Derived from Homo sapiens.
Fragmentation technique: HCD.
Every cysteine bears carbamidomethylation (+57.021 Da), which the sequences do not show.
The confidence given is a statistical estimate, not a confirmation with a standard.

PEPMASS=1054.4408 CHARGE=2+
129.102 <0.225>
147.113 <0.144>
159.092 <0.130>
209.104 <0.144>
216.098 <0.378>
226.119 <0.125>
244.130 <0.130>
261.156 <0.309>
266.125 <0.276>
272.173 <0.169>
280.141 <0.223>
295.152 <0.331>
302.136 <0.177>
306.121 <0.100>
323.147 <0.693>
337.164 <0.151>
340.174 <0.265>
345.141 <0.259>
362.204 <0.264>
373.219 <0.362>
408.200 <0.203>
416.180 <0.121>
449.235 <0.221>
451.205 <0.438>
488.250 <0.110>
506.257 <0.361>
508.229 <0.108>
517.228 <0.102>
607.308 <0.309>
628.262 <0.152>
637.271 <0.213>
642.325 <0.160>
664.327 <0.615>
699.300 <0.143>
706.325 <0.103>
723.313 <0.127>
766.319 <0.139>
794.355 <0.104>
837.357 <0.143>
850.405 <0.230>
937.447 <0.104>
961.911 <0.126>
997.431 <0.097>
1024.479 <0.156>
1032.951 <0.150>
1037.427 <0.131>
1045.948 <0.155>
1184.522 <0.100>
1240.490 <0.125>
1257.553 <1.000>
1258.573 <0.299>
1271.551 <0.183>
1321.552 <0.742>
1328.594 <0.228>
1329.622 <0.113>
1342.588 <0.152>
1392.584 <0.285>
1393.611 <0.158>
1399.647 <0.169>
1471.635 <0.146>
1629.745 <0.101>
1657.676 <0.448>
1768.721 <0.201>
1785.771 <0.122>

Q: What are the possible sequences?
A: (+43.01)-AAHQGEEASCSSWGTGSTNK [99%]

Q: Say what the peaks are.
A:
- 323.147: b3
- 664.327: y7
- 1657.676: y16
- 451.205: b4
- 216.098: TN internal
- 506.257: y5
- 295.152: a3
- 261.156: y2
- 607.308: y6
- 266.125: HQ internal
- 362.204: y3
- 850.405: y8
- 129.102: y1-H2O
- 449.235: y4
- 637.271: b6
- 1768.721: y17-NH3
- 1271.551: y12
- 1024.479: y10
- 1342.588: y13
- 337.164: AHQ internal
- 1471.635: y14
- 147.113: y1
- 209.104: AH internal
- 837.357: b8
- 766.319: b7
- 159.092: immonium W
- 244.130: y2-NH3
- 961.911: y18++
- 488.250: y5-H2O
- 508.229: b5
- 937.447: y9
- 1184.522: y11
- 997.431: y19++

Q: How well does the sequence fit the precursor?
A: Against the calculated m/z of 1054.4403, the error is +0.4 ppm.

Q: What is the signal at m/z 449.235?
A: The ion at m/z 449.235 is y4, corresponding to the last 4 residues (STNK), charge 1+.